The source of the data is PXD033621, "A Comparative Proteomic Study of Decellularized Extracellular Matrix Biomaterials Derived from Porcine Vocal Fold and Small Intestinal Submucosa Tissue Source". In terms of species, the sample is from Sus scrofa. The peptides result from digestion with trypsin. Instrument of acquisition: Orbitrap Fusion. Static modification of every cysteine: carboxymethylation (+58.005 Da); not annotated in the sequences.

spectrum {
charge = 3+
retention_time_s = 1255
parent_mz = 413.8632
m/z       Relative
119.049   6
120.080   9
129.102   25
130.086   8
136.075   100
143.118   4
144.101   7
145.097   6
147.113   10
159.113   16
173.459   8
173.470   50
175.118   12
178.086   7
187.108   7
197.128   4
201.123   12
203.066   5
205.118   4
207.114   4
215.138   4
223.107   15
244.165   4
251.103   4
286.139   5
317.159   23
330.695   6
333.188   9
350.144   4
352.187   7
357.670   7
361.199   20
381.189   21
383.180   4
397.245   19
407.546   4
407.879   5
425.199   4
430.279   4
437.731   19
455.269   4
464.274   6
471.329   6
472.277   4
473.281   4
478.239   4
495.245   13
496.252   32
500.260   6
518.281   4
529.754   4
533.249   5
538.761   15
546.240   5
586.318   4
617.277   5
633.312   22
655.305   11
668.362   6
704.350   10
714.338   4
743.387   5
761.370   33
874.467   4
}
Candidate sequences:
1. YSDLGAHYSAR | 99%
Formula: C54H78N16O18
Theoretical neutral mass: 1238.5680 Da
Error: -0.2 ppm
Bonds covered: 9 of 10
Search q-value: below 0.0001
Precursor neutral mass: 1238.568 Da
Stretches of unproven order: S9-A10
Peak labels: 136.075 immonium Y, 761.370 y7, 496.252 y4, 317.159 y5++, 633.312 y5, 381.189 y7++, 437.731 y8++, 538.761 y10++, 223.107 a2, 495.245 y9++, 175.118 y1, 704.350 y6, 333.188 y3, 203.066 int SD, 286.139 int DLG, 529.754 y10-H2O++, 478.239 y4-H2O, 251.103 b2